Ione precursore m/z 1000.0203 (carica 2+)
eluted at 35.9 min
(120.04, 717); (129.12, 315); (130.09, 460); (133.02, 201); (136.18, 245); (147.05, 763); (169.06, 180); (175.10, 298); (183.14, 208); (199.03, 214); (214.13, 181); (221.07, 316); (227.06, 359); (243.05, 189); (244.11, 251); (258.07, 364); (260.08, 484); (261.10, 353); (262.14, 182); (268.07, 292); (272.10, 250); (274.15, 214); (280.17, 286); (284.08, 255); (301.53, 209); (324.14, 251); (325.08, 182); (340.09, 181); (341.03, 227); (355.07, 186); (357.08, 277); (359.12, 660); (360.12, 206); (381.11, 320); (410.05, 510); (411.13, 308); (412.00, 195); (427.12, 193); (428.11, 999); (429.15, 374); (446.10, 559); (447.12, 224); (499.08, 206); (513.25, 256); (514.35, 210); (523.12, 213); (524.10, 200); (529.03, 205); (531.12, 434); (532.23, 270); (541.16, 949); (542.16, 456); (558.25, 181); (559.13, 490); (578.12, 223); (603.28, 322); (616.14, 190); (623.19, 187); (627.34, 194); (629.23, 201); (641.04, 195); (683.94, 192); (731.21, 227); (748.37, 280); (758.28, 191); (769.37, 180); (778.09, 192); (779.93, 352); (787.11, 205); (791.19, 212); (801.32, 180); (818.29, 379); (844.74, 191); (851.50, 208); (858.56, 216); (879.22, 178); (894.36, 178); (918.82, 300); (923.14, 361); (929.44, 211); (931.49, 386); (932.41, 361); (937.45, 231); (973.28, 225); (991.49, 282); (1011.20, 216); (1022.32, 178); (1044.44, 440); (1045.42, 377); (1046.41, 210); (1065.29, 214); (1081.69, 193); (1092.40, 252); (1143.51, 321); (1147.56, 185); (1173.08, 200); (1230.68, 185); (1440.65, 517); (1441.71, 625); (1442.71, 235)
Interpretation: C(+57.02)PTSIPLWILSANLEER - very strong, 99%
Theoretical neutral mass: 1998.0244 Da | Error: +0.8 ppm | Explained intensity: 30% | Neutral mass: 1998.026 Da
Annotated peaks: {"a1": 133.02, "y1": 175.10, "b2": 258.07, "b3-H2O": 341.03, "b3": 359.12, "b3 iso1": 360.12, "b4-H2O": 428.11, "b4-H2O iso1": 429.15, "b4": 446.10, "b4 iso1": 447.12, "b5-H2O": 541.16, "b5-H2O iso1": 542.16, "b5": 559.13, "y6": 731.21, "b7": 769.37, "y7-NH3": 801.32, "y7": 818.29, "y8": 931.49, "b8-H2O": 937.45, "y9": 1044.44, "y10": 1230.68, "y12": 1440.65}

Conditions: The study's record names Drosophila melanogaster and Homo sapiens. The sample: strain: S2. Protease: trypsin. Data acquired on Orbitrap Fusion. Fragment masses are of low resolution, good to about 0.5 m/z.